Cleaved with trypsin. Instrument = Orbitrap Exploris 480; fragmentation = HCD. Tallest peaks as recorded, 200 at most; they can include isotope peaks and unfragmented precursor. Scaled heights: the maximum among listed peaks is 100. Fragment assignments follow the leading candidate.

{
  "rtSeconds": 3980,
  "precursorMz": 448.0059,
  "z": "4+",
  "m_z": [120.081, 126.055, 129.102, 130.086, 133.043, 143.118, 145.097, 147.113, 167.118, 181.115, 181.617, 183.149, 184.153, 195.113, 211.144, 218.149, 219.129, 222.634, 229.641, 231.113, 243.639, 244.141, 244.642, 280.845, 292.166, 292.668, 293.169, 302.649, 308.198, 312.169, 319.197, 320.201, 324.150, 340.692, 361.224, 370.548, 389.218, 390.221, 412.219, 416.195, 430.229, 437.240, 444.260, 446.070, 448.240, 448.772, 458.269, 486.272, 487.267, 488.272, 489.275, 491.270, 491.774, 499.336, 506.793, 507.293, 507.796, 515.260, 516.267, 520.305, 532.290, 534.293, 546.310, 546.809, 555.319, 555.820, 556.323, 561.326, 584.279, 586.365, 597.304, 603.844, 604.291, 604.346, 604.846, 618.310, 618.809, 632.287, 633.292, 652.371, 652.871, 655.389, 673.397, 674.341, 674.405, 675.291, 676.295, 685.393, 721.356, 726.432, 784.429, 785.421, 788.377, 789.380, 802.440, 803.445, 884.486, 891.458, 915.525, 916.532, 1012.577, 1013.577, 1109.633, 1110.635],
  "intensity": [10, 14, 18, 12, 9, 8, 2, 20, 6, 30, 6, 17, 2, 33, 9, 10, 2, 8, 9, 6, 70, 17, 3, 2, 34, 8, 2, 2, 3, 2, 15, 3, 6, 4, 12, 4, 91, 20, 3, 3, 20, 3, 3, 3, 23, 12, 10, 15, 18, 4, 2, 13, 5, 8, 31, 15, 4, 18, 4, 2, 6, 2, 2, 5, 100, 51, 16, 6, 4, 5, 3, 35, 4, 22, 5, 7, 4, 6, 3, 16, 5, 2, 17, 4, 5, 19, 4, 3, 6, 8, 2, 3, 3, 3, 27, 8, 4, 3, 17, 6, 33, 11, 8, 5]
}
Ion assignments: 147.113 -> y1+ +K; 499.336 -> y4+ +PRV; 167.118 -> y4+++; 586.365 -> y5+ +S; 673.397 -> y6+ +S; 802.440 -> y7+ +E; 915.525 -> y8+ +L; 458.269 -> y8++; 1012.577 -> y9+ +P; 506.793 -> y9++; 1109.633 -> y10+ +P; 555.319 -> y10++; 370.548 -> y10+++; 603.844 -> y11++ +P; 652.371 -> y12++ +P; 195.113 -> b2+ +PP; 292.166 -> b3+ +P; 389.218 -> b4+ +P; 486.272 -> b5+ +P; 129.102 -> y1-H2O+; 130.086 -> y1-NH3+; 655.389 -> y6-H2O+; 784.429 -> y7-H2O+; 785.421 -> y7-NH3+; 546.310 -> y10-H2O++; 546.809 -> y10-NH3++; 361.224 -> a4+; 183.149 -> int PL-CO; 211.144 -> int PL; 308.198 -> int PPL; 437.240 -> int PPLE; 534.293 -> int PPPLE; 184.153 -> int PL-CO 13C; 293.169 -> b3+ 13C; 390.221 -> b4+ 13C; 507.293 -> y9++ 13C; 507.796 -> y9++ 13C2; 555.820 -> y10++ 13C; 556.323 -> y10++ 13C2; 604.346 -> y11++ 13C; 604.846 -> y11++ 13C2; 652.871 -> y12++ 13C; 674.405 -> y6+ 13C; 803.445 -> y7+ 13C; 916.532 -> y8+ 13C; 1013.577 -> y9+ 13C; 1110.635 -> y10+ 13C
Proposed sequence: PPPPPPPPPLESSPRVK
How sure: secure
Calculated monoisotopic mass: 1787.9934 Da
Error: +0.6 ppm
Matched intensity: 62%
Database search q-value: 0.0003
Neutral mass: 1787.994 Da